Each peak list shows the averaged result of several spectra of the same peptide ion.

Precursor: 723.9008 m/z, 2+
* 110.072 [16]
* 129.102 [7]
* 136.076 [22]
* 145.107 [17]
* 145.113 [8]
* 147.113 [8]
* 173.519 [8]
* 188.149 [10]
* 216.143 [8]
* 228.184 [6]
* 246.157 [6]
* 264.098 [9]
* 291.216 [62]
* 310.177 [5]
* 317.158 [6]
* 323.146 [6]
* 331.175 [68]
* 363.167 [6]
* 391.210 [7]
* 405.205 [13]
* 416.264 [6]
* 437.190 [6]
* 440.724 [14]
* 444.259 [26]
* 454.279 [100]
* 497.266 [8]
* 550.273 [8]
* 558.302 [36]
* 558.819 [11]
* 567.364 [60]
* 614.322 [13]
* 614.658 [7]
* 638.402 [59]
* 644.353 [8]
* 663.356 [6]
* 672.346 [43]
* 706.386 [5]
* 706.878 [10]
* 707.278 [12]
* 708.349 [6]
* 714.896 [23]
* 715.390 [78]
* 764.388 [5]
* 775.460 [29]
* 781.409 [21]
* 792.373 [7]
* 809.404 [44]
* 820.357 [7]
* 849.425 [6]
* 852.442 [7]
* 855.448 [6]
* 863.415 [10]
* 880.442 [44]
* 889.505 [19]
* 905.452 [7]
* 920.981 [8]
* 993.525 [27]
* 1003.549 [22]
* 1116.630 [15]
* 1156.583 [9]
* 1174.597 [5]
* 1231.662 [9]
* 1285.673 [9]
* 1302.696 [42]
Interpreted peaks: 454.28 y(2), 715.39 p-NH3 2+, 331.18 b(2), 291.22 y(1), 567.36 y(3), 638.40 y(4), 880.44 b(7), 809.40 b(6), 672.35 b(5), 558.30 b(4), 775.46 y(5), 993.53 b(8), 444.26 b(3), 714.90 p-H2O 2+, 1003.55 y(7), 136.08 Y immonium, 781.41 a(6), 889.51 y(6), 145.11 whole tag, 110.07 H immonium, 1116.63 y(8), 440.72 b(7) 2+, 405.21 b(6) 2+, 558.82 y(8) 2+, 863.42 b(7)-NH3, 1156.58 b(9), 1231.66 y(9), 644.35 a(5), 497.27 b(8) 2+, 792.37 b(6)-NH3, 852.44 a(7), 416.26 a(3), 437.19 int. NNHA, 323.15 int. NHA
Rank 1: (+144.10)-ADLNNHAIYK(+144.10)
P(correct): 0.99
Modified residues: an iTRAQ 4-plex tag on the N-terminus and an iTRAQ 4-plex tag on K10
Formula: C59[13C]6H103N17[15N]2O18
Share of listed intensity explained: 79%

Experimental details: The sample originates from Plasmodium falciparum. Fragmentation was done with HCD.